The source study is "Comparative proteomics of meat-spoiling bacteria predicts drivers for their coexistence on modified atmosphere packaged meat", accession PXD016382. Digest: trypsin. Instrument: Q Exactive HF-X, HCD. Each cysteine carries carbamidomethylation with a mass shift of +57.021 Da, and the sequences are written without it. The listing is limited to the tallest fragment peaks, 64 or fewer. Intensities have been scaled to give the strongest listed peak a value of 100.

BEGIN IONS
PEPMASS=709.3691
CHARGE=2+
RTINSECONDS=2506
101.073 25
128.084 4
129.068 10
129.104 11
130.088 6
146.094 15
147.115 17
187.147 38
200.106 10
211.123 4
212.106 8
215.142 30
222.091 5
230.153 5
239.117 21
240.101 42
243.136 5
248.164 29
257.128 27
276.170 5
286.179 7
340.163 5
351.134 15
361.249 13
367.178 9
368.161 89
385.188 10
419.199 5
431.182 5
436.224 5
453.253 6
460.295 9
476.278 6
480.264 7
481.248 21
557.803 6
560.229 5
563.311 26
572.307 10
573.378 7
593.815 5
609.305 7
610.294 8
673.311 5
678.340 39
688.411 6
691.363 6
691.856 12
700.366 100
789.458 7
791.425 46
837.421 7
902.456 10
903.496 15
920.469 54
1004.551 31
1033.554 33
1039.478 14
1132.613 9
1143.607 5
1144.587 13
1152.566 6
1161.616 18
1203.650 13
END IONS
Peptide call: QQQLEIDSDITK (almost certain)
Mass error: +9.9 ppm | Share of listed intensity explained: 71% | Backbone bonds with an ion: 10 of 11 | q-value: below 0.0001 | Source protein: Glutamine--fructose-6-phosphate aminotransferase [isomerizing] (glmS, A0A5F0MH84) | Protein positions: 275-286 | Species: Carnobacterium divergens | Neutral mass: 1416.724 Da
Peak identities: y1 at 147.115; y2 at 248.164; y3 at 361.249; y4 at 476.278; y5 at 563.311; y6 at 678.340; y7 at 791.425; y8 at 920.469; y9 at 1033.554; y10 at 1161.616; b2 at 257.128; b3 at 385.188; y1-H2O at 129.104; y1-NH3 at 130.088; y2-H2O at 230.153; y8-H2O at 902.456; y10-H2O at 1143.607; y10-NH3 at 1144.587; y10-H2O++ at 572.307; b2-H2O at 239.117; b2-NH3 at 240.101; b3-H2O at 367.178; b3-NH3 at 368.161; b4-H2O at 480.264; b4-NH3 at 481.248; b5-H2O at 609.305; b5-NH3 at 610.294; b7-H2O at 837.421; b9-H2O at 1039.478; b10-H2O at 1152.566; a1 at 101.073; precursor-H2O++ at 700.366; LE internal at 243.136; IDSD internal at 431.182
Apparently also in the isolation window: TLAQTNTDIALTR, 2+, precursor 709.40. Ions: b2 at 215.142; y2 at 276.170; b3 at 286.179; y4 at 460.295; y5 at 573.378; y6 at 688.411; y7 at 789.458; y8 at 903.496; y9 at 1004.551; y10 at 1132.613; y11 at 1203.650